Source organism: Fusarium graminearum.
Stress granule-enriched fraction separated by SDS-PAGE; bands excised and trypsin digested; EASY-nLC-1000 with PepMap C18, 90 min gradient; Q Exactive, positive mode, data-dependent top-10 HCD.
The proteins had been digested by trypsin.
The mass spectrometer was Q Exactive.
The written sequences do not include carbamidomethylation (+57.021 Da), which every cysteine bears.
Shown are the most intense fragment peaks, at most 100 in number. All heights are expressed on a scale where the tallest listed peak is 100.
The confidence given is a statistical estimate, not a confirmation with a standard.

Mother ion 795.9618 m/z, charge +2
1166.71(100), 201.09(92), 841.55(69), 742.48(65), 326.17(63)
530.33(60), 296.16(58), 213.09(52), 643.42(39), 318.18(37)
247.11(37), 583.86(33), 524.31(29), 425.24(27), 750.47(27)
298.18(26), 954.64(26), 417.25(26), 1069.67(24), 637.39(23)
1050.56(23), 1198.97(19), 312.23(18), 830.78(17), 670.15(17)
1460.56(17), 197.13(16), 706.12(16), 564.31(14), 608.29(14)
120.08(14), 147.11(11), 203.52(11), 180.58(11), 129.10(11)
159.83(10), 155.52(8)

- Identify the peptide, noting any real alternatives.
  (-17.03)-QIAEPDIVVILVGNK
Assignment confidence: 99%

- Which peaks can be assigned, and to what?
  129.10: y1-H2O+, 147.11: y1+, 197.13: a2+, 201.09: int. AE, 213.09: int. PD, 296.16: b3+, 312.23: int. IVV, 318.18: y3+, 326.17: int. PDI, 417.25: y4+, 425.24: int. PDIV, 524.31: int. PDIVV, 530.33: y5+, 583.86: y11++, 637.39: int. PDIVVI, 643.42: y6+, 742.48: y7+, 841.55: y8+, 954.64: y9+, 1069.67: y10+, 1166.71: y11+

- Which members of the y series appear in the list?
  y1, y3, y4, y5, y6, y7, y8, y9, y10 and y11.

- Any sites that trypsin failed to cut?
  No site was missed.